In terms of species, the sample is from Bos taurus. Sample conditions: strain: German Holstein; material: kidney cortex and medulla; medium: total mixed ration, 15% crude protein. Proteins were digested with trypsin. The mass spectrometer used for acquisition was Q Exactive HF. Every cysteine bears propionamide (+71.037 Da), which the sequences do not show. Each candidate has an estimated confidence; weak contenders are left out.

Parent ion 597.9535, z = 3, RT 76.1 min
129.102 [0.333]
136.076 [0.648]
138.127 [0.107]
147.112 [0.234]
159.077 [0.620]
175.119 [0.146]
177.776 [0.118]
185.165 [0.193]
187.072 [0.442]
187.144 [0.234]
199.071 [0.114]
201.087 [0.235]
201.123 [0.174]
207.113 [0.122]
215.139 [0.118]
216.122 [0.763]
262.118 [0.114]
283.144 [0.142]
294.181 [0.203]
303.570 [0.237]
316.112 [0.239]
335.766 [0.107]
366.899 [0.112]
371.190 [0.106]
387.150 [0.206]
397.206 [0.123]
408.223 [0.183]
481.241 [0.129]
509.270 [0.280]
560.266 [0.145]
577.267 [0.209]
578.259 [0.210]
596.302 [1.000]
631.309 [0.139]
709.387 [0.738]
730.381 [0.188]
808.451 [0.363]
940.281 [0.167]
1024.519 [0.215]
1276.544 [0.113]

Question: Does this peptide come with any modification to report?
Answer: No, none to report.

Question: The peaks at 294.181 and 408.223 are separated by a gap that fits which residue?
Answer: The separation is 114.042, consistent with asparagine (N) at residue mass 114.043.

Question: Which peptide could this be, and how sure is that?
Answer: DAEAFYASEVLSTNFK
Estimated confidence: high, 99%
Other contenders: nothing close

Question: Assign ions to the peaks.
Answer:
y1-H2O: 129.102
immonium Y: 136.076
y1: 147.112
a2: 159.077
b2: 187.072
int AE: 201.087
int LS: 201.123
int NF: 262.118
y2: 294.181
b3: 316.112
b4: 387.150
y3: 408.223
y4: 509.270
y5: 596.302
y6: 709.387
y7: 808.451
y9: 1024.519

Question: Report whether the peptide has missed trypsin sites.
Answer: Count: 0.

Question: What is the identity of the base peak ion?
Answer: You are looking at y5 at m/z 596.302, which corresponds to the last 5 residues (STNFK), charge 1+.